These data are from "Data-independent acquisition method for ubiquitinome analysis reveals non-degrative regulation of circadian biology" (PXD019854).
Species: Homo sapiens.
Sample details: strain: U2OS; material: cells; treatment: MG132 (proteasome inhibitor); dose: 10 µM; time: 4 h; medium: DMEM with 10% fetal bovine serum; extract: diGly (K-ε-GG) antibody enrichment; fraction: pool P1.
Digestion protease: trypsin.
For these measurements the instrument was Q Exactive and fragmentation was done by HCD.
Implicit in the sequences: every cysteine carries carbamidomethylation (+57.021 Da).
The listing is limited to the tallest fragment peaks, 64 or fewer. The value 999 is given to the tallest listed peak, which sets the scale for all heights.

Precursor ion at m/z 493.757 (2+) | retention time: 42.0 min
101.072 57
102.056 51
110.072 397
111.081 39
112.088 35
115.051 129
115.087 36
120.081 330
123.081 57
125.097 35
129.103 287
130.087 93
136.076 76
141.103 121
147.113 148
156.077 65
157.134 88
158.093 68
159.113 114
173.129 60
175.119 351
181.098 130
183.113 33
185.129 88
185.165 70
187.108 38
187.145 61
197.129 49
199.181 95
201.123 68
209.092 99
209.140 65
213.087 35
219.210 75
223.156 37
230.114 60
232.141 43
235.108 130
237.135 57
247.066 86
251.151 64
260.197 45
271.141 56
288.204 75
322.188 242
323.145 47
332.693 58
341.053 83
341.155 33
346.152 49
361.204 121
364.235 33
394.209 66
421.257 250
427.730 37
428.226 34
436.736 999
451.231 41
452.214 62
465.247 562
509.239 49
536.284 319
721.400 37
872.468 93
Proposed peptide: (-17.03)-QPK(+114.04)DVFR
Posterior probability: 99%
Mods: cyclisation to pyroglutamate on the N-terminus and a diglycine remnant of ubiquitin on K3
Elemental formula: C44H67N13O13
Calculated mass: 985.4981 Da
Explained intensity: 26%
Cleavages seen: 5 of 6
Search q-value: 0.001
From protein: Transmembrane and coiled-coil domains protein 1 (TMCC1, O94876)
Position in protein: 317-323
Organism: Homo sapiens
Observed mass: 985.499 Da
Assignments: y1 175.119, y2 322.188, y3 421.257, y4 536.284, b2 209.092, b3 451.231, y1-NH3 158.093, a2 181.098, imm Q 101.072, imm R-NH3 112.088, imm F 120.081